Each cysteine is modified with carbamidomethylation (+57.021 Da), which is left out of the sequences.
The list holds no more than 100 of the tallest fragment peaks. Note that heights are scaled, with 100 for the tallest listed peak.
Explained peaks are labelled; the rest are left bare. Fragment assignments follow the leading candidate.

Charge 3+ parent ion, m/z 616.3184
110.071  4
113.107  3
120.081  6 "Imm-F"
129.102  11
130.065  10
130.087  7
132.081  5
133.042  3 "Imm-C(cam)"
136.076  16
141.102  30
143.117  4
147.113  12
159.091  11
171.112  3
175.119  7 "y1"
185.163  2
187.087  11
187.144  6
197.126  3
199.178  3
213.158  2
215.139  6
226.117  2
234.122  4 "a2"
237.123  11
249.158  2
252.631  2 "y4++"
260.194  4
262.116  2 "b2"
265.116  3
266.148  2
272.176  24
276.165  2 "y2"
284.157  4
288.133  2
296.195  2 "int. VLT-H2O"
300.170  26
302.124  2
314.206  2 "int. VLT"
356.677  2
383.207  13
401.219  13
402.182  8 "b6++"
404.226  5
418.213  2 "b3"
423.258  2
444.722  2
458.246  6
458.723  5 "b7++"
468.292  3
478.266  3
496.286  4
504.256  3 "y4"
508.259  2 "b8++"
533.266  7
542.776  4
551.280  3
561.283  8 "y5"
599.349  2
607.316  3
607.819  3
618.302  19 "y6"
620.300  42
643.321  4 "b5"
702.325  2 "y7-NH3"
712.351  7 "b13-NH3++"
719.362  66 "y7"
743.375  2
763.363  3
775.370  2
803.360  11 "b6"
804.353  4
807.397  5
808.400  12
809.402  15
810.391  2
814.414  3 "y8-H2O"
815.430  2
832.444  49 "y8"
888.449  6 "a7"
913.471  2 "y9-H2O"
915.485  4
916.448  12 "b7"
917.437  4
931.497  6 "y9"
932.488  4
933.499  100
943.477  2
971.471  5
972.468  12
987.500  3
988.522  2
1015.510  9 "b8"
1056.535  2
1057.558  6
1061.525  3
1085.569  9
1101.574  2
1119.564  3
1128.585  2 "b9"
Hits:
  NFRPQCIVLTGGPMTR (99%)
Modifications: only the fixed ones
Molecular formula: C79H131N25O22S2
Monoisotopic mass: 1845.9342 Da
Share of listed intensity explained: 32%
Backbone bonds with an ion: 12 of 15
Taxon: Mus musculus
Precursor neutral mass: 1845.933 Da

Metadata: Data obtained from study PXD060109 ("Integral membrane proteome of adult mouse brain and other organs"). Sampled organism(s): Mus musculus. Conditions of this sample: genotype: wild type; material: kidney; extract: integral membrane fraction (carbonate-extracted); time: adult. Cleavage enzyme: trypsin.